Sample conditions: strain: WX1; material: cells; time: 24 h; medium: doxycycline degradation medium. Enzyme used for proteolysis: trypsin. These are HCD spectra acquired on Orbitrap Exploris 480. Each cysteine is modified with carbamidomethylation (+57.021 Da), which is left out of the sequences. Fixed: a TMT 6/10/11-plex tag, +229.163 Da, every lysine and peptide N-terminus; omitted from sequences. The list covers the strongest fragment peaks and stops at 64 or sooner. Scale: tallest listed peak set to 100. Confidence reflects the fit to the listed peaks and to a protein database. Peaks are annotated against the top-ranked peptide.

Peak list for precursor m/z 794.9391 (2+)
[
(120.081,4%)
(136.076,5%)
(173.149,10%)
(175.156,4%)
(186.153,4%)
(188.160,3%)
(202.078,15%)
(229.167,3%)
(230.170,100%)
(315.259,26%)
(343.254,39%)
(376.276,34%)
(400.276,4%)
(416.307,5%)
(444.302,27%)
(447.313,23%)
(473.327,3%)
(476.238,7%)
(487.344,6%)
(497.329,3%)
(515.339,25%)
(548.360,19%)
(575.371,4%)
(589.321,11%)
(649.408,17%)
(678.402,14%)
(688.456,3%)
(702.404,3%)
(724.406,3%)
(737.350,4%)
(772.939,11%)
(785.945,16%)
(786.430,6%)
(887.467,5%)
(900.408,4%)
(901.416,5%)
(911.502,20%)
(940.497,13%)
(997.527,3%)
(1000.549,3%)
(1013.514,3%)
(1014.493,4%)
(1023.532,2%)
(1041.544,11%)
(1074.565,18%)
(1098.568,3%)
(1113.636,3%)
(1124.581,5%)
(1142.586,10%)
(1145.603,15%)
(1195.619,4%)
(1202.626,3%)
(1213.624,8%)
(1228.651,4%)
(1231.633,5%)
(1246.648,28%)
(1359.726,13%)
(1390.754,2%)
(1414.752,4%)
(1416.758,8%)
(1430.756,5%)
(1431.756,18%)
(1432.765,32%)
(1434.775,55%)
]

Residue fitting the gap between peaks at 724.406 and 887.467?
Difference 163.061, in line with tyrosine (Y) (residue mass 163.063).

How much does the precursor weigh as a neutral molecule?
By the relation M = (m/z − 1.00728) × 2, M is 1587.864 Da.

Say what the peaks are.
230.17 is intact tag, 343.25 is b1, 376.28 is y1, 315.26 is a1, 589.32 is b3, 786.43 is precursor-NH3^2+, 887.47 is y6, 136.08 is imm Y, 1000.55 is y7, 724.41 is y5, 702.40 is b4

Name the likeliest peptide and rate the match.
  LMDIYSSSSK - 0.98